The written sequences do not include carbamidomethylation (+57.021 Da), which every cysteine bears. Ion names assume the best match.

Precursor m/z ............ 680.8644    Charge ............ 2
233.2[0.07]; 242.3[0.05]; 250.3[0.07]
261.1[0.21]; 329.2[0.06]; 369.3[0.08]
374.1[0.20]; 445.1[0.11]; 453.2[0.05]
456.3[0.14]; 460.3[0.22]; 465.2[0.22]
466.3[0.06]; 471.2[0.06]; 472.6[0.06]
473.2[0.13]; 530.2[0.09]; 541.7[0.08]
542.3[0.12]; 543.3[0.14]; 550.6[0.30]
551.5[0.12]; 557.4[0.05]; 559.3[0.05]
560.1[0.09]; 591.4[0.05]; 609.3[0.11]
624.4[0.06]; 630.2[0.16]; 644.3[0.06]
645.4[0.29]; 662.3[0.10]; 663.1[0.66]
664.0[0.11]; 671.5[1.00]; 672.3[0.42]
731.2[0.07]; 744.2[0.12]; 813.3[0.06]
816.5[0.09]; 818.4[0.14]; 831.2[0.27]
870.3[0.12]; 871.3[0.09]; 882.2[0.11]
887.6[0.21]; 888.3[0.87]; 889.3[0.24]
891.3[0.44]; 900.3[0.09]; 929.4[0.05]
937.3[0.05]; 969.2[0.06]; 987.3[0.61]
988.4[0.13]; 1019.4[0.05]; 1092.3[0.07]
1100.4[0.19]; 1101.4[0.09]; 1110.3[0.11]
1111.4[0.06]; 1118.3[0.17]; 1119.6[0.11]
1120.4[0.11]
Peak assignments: 369.3 y3 +STR[+6.0201] | 456.3 y4 +S | 543.3 y5 +S | 630.2 y6 +S | 744.2 y7 +N | 831.2 y8 +S | 888.3 y9 +G | 987.3 y10 +V | 1100.4 y11 +I | 550.6 y11++ | 624.4 y12++ +F | 261.1 b2 +LF | 374.1 b3 +I | 473.2 b4 +V | 530.2 b5 +G | 731.2 b7 +SN | 818.4 b8 +S | 813.3 y8-H2O | 870.3 y9-H2O | 541.7 y11-H2O++ | 671.5 p-H2O++ | 889.3 y9 iso1 | 988.4 y10 iso1 | 1101.4 y11 iso1
Possible sequences:
1. LFIVGSNSSSSTR[+6.0201]: 0.99
Bonds covered: 10 of 12
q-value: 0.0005
Source protein: Glutamate--cysteine ligase regulatory subunit (Gclm, O09172)
Position in protein: 95-107
Protein's organism: Mus musculus
Measured neutral mass: 1359.714 Da

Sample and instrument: Sampled organism(s): Mus musculus. Experimental condition: strain: TtT/GF; material: cultured cells; silac mix: vehicle (light) and SB431542 TGFβ receptor I inhibitor (heavy); fraction: fraction 22. Proteins were cut into peptides with trypsin. Acquisition instrument: LTQ Orbitrap. The fragment scans are low resolution (about ±0.5 m/z).